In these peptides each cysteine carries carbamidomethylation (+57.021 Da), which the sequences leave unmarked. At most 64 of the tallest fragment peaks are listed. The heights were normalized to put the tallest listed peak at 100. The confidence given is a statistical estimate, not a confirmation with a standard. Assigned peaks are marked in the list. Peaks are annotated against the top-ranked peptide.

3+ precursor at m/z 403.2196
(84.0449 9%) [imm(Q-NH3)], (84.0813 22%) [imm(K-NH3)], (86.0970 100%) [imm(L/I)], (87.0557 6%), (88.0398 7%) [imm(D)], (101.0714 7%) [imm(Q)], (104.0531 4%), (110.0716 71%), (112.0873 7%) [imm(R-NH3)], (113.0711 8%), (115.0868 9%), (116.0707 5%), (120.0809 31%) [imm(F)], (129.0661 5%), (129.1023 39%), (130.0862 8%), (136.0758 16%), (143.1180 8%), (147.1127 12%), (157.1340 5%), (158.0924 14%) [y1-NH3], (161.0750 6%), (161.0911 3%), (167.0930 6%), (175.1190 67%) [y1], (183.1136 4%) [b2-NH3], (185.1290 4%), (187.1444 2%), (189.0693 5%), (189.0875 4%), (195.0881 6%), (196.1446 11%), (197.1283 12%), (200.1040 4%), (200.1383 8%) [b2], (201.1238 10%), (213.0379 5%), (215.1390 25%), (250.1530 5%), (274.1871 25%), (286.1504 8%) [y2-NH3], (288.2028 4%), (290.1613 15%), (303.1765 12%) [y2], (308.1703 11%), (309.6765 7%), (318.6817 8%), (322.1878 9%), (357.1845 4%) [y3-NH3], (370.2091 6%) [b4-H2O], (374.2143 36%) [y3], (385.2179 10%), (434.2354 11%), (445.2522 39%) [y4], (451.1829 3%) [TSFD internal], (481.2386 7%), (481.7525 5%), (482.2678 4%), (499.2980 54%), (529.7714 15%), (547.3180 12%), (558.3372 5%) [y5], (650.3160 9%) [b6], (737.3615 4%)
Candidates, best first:
1. AKTSFDLAAQR [secure]
Mass error: +1.1 ppm
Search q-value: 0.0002
Protein's organism: Dreissena polymorpha
Residues the ladder does not order: A1-K2, T3-D6

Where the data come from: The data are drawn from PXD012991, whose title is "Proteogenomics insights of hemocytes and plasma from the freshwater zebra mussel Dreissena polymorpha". Source organism: Dreissena polymorpha. Proteolysis was carried out with trypsin. Data were collected on Q Exactive.